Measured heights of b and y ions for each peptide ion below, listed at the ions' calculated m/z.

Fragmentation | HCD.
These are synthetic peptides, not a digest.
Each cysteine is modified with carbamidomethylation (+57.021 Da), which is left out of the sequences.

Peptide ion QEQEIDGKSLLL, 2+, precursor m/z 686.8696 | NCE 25
132.102   190 = y1
245.186   684 = y2
258.108   602 = b2
386.167   226 = b3
508.238   66 = b9^2+
515.210   214 = b4
558.319   79 = y10^2+
564.780   214 = b10^2+
621.322   402 = b11^2+
628.294   254 = b5
630.419   374 = y6
743.321   102 = b6
745.445   1000 = y7
800.342   59 = b7
858.529   539 = y8
928.437   78 = b8
987.572   348 = y9
1015.469   38 = b9
1115.631   335 = y10
1128.553   361 = b10
1241.637   93 = b11

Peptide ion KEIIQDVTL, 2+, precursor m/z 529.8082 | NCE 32
132.102   482 = y1
233.150   1000 = y2
258.145   95 = b2
306.689   53 = b5^2+
364.203   47 = b6^2+
371.229   218 = b3
447.245   11 = y4
464.261   210 = b8^2+
484.313   278 = b4
575.304   10 = y5
612.372   170 = b5
727.398   850 = b6
826.467   437 = b7
927.515   168 = b8

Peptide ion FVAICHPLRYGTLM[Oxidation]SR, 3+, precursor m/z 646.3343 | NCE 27
175.119   77 = y1
247.144   221 = b2
318.181   148 = b3
522.270   38 = y4
547.800   23 = b9^2+
605.324   133 = y10^2+
629.332   24 = b10^2+
673.854   116 = y11^2+
728.355   23 = b6
753.869   362 = y12^2+
810.411   213 = y13^2+
845.929   1000 = y14^2+

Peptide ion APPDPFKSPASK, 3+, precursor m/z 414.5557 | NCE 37
147.113   800 = y1
169.097   957 = b2
234.145   618 = y2
266.150   112 = b3
305.182   128 = y3
381.177   226 = b4
402.235   1000 = y4
431.245   393 = y8^2+
489.267   859 = y5
617.362   454 = y6
764.430   194 = y7
861.483   401 = y8

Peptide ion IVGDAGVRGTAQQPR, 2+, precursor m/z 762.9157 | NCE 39
175.119   81 = y1
213.160   124 = b2
270.181   25 = b3
272.172   170 = y2
385.208   30 = b4
400.230   30 = y3
456.245   5 = b5
457.252   26 = y8^2+
506.786   14 = y9^2+
513.267   15 = b6
528.289   31 = y4
535.297   43 = y10^2+
563.304   10 = b12^2+
570.815   1000 = y11^2+
599.326   64 = y5
612.335   7 = b7
628.329   33 = y12^2+
656.839   20 = y13^2+
700.374   37 = y6
706.374   30 = y14^2+
757.395   246 = y7
768.436   34 = b8
825.458   9 = b9
926.505   7 = b10
997.543   30 = b11
1125.601   75 = b12
1253.660   83 = b13
1350.712   11 = b14

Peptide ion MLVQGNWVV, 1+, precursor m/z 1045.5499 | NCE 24
643.323   240 = b6
801.425   215 = y7
829.403   1000 = b7
928.471   861 = b8

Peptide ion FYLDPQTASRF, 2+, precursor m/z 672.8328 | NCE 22
166.086   60 = y1
311.139   633 = b2
322.187   16 = y2
403.711   193 = y7^2+
409.219   38 = y3
424.223   139 = b3
461.225   50 = y8^2+
480.257   62 = y4
517.767   70 = y9^2+
539.250   383 = b4
581.304   100 = y5
590.293   115 = b10^2+
599.299   86 = y10^2+
636.303   13 = b5
709.363   28 = y6
764.361   27 = b6
806.416   1000 = y7
865.409   18 = b7
921.442   456 = y8
936.446   22 = b8
1023.478   9 = b9
1034.526   557 = y9
1179.579   17 = b10
1197.590   31 = y10